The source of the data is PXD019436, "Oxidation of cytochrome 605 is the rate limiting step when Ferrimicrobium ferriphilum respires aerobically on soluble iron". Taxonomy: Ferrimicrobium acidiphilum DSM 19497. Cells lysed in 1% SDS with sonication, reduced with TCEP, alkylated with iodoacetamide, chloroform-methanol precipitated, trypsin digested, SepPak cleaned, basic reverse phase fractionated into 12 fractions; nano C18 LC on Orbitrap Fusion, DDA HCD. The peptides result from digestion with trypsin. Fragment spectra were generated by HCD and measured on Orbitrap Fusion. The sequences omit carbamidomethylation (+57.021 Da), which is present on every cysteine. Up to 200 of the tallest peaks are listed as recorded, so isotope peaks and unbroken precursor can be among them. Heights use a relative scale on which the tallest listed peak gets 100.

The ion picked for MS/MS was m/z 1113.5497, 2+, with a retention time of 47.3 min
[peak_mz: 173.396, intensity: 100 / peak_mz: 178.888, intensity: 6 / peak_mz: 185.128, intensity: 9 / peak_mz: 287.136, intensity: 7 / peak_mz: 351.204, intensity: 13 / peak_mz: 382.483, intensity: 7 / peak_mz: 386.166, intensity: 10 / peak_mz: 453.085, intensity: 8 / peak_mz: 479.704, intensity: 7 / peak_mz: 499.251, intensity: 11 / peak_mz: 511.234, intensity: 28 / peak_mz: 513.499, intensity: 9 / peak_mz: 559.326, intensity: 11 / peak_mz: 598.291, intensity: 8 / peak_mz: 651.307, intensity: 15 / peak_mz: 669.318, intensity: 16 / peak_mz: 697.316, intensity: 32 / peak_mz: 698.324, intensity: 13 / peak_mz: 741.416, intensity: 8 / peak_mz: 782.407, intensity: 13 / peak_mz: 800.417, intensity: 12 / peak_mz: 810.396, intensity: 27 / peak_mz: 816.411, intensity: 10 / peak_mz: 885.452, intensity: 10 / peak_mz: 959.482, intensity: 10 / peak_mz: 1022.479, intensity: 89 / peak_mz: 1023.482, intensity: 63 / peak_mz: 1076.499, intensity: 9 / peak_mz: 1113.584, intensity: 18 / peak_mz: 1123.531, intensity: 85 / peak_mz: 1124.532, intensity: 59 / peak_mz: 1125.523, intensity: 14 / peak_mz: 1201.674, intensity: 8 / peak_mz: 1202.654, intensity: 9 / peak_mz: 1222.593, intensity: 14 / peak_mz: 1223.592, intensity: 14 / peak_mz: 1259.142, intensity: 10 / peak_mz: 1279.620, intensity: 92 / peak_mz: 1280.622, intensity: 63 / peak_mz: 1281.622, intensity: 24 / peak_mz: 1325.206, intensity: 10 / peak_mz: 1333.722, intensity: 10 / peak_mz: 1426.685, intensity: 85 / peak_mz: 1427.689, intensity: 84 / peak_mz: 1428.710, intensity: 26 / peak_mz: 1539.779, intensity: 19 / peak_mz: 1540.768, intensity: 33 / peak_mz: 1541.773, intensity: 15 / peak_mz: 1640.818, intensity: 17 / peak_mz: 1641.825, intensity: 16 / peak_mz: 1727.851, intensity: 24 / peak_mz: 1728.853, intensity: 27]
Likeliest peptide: IAEGGASTLFGVTPDLWCFGK (99%)
Formula: C102H152N24O30S; Calculated mass: 2225.0827 Da; Mass error: +1.0 ppm; Intensity explained: 71%; Protein match: Glutamate-1-semialdehyde 2,1-aminomutase (hemL, A0A0D8FXG7); Residues: 245-265; Precursor neutral mass: 2225.085 Da; Residues whose order the peaks leave open: I1-A2, E3-A6, P14-D15, F19-K21
Peak identities: y11 (1279.620); y8 (1022.479); y9 (1123.531); y12 (1426.685); y12 13C (1427.689); y8 13C (1023.482); y11 13C (1280.622); y9 13C (1124.532); y5 (697.316); y4 (511.234); y6 (810.396); y15 13C (1728.853); y15 (1727.851); y11 13C2 (1281.622); y13 (1539.779); y14 (1640.818); y14 13C (1641.825); b8-H2O (669.318); y10 (1222.593); y10 13C (1223.592); b9-H2O (782.407); y3 (351.204); y5 13C (698.324); b9 (800.417); b6 (499.251); b2 (185.128)